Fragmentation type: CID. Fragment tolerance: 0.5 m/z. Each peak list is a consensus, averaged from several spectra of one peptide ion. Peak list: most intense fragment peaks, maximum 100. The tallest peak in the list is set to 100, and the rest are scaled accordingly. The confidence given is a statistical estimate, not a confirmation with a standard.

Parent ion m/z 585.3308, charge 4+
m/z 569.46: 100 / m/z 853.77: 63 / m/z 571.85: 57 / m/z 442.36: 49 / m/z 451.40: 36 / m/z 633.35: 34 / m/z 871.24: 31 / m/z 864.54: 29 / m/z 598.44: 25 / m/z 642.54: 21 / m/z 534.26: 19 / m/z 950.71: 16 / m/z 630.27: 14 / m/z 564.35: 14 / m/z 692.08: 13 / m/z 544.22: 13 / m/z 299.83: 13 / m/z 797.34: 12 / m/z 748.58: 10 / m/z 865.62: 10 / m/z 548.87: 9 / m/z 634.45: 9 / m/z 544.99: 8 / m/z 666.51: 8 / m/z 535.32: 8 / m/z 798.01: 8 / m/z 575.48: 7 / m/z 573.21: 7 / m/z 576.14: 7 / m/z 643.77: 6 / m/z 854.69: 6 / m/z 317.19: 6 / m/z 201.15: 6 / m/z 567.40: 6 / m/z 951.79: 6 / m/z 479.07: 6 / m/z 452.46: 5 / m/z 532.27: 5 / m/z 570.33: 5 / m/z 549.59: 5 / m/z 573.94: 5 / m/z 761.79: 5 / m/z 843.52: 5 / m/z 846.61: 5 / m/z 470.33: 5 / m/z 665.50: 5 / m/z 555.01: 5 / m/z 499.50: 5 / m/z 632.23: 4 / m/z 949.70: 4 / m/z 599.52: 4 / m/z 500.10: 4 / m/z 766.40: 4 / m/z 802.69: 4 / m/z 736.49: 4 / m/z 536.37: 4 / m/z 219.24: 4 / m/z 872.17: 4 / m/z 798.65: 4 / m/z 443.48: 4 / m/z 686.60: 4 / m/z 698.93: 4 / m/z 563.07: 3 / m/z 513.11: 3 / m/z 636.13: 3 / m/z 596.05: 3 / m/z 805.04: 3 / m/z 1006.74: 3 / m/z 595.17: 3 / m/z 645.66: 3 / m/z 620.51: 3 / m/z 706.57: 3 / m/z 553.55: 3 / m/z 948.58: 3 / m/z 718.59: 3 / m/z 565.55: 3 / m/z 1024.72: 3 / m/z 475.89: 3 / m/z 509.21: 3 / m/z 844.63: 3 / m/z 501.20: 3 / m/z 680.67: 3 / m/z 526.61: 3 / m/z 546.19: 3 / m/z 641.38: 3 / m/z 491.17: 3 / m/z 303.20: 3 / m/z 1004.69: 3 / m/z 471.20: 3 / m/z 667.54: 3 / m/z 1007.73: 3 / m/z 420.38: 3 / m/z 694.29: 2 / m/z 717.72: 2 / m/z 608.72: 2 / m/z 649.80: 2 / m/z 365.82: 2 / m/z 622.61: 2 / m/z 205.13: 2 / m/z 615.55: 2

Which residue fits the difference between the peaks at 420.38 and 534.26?
The interval measures 113.88 and matches asparagine (N), residue mass 114.04.

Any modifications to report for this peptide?
The answer is yes: an iTRAQ 8-plex tag on the N-terminus and an iTRAQ 8-plex tag on K15.

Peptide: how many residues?
It has 15 residues.

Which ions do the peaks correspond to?
ion	m/z
y1 +K[iTRAQ8plex]	451.40
y2 +F	598.44
y2^2	299.83
y9^2	692.08
y10^2 +I	748.58
y12^2 +PL	853.77
y12^3	569.46
b1 +[iTRAQ8plex]-D	420.38
b2 +N	534.26
b3 +V	633.35
b5 +PL	843.52
b12^2	797.34
b13^2 +F	871.24
y1 isotope	452.46
b2 isotope	535.32
y2 isotope	599.52
b5 isotope	844.63

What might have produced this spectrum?
1. [iTRAQ8plex]-DNVPLIDVTQHGFFK[iTRAQ8plex] (prob. 99%)

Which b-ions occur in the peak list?
b1, b2, b3, b5, b12 and b13.